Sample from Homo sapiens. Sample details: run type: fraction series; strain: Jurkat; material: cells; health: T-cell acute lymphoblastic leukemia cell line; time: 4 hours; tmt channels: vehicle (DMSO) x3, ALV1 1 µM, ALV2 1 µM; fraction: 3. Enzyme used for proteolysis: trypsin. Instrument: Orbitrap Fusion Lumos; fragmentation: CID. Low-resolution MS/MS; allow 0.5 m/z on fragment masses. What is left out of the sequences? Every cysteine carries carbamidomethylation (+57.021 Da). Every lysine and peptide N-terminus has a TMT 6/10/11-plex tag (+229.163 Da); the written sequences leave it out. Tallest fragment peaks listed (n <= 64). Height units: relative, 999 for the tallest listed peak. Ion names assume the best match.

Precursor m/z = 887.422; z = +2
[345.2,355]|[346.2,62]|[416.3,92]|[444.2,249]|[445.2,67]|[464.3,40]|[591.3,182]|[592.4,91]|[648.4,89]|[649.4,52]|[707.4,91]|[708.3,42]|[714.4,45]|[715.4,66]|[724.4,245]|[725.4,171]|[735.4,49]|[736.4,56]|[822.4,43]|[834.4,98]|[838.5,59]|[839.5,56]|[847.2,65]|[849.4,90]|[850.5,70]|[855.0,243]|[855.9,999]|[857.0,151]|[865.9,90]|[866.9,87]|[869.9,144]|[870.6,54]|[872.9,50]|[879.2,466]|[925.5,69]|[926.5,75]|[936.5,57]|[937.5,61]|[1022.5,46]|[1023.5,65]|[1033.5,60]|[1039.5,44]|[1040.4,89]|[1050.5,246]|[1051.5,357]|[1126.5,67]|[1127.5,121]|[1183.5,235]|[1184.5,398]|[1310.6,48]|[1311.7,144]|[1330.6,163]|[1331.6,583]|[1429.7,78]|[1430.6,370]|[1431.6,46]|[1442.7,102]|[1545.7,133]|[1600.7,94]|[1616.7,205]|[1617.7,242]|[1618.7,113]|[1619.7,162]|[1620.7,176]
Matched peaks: 345.2: b1, 416.3: a2, 444.2: b2, 445.2: b2 iso1, 464.3: y4, 591.3: b3, 648.4: b4, 707.4: a5, 715.4: y13²⁺, 724.4: y6, 735.4: b5, 838.5: y7, 849.4: b6, 925.5: y8, 936.5: b7, 1033.5: b8-NH3, 1039.5: y9, 1050.5: b8, 1126.5: y10, 1183.5: y11, 1310.6: b10, 1330.6: y12, 1429.7: y13
Putative peptide: DVFGSNSNPYMGTR (99%)
Modifications: only the fixed ones | Molecular formula: C73[13C]4H117N20[15N]O25S | Calculated mass: 1772.8355 Da | Intensity explained: 29% | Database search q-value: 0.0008 | Taxon: Homo sapiens